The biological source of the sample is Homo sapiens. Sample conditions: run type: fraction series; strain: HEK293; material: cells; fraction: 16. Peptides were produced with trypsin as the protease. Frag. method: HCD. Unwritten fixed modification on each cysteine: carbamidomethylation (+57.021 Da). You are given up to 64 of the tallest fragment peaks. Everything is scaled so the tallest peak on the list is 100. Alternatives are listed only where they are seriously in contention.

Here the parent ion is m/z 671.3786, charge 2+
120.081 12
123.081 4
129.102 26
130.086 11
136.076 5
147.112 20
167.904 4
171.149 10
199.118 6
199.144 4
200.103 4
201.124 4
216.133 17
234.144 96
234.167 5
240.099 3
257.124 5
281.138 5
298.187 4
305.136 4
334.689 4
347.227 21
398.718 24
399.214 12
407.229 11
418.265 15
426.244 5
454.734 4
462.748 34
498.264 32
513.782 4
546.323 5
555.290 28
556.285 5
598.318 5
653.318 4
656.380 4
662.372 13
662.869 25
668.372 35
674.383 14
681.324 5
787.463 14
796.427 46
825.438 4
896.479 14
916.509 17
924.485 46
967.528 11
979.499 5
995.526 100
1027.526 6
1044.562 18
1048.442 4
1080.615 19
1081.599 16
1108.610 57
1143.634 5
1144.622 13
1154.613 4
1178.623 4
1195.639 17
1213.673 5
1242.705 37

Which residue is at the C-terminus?
Lysine, i.e. K.

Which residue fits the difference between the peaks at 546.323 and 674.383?
A difference of 128.060 is observed; it matches glutamine (Q), residue mass 128.059.

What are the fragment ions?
{"y1": 147.11, "y2": 234.14, "y3": 347.23, "y4": 418.27, "y5": 546.32, "y6": 674.38, "y7": 787.46, "y8": 916.51, "y9": 1044.56, "y10": 1143.63, "y11": 1242.71, "b6": 668.37, "b7": 796.43, "b8": 924.49, "b9": 995.53, "b10": 1108.61, "b11": 1195.64, "y1-H2O": 129.10, "y1-NH3": 130.09, "y2-H2O": 216.13, "y6-H2O": 656.38, "y9-NH3": 1027.53, "y9-H2O++": 513.78, "b11-NH3": 1178.62, "a8": 896.48, "prec-H2O++": 662.37, "prec-NH3++": 662.87, "int. VV-CO": 171.15, "int. VV": 199.14, "int. QA": 200.10, "int. IS": 201.12, "int. QQ": 257.12}

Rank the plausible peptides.
[+42.0106]-GVVQELQQAISK, probable

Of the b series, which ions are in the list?
b6, b7, b8, b9, b10 and b11.

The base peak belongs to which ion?
That's b9 at m/z 995.526, in other words the first 9 residues (GVVQELQQA), charge 1+.